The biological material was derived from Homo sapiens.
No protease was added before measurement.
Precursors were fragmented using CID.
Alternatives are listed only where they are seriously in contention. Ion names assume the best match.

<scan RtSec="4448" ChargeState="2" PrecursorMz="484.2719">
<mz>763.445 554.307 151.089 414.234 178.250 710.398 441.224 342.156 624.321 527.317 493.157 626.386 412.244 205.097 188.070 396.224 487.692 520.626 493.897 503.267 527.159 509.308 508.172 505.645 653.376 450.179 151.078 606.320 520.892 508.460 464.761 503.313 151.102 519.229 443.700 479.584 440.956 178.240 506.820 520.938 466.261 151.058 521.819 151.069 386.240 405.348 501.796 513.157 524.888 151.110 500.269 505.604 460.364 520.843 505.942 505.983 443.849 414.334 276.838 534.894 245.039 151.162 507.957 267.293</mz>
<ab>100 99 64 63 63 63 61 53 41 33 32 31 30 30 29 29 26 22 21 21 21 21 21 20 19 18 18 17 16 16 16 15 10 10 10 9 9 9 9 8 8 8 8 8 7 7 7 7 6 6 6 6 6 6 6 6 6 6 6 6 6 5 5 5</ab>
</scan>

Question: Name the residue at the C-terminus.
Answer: Residue: tryptophan (W).

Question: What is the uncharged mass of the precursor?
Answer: Neutral mass = 2 × (m/z − 1.00728) = 966.529 Da.

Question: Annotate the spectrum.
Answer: y1 205.097 | y2 342.156 | y3 441.224 | y4 554.307 | y5 653.376 | y6 710.398 | y7++ 412.244 | b5 414.234 | b6 527.317 | b7 626.386 | b8 763.445 | b5-H2O 396.224 | b6-H2O 509.308 | a5 386.240

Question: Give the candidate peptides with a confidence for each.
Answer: GSLGVLVHW (prob. 99%)

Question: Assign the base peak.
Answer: That peak, m/z 763.445, is b8: the first 8 residues (GSLGVLVH), charge 1+.

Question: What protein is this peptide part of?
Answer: ATP-dependent (S)-NAD(P)H-hydrate dehydratase (NAXD, Q8IW45), residues 279 to 287.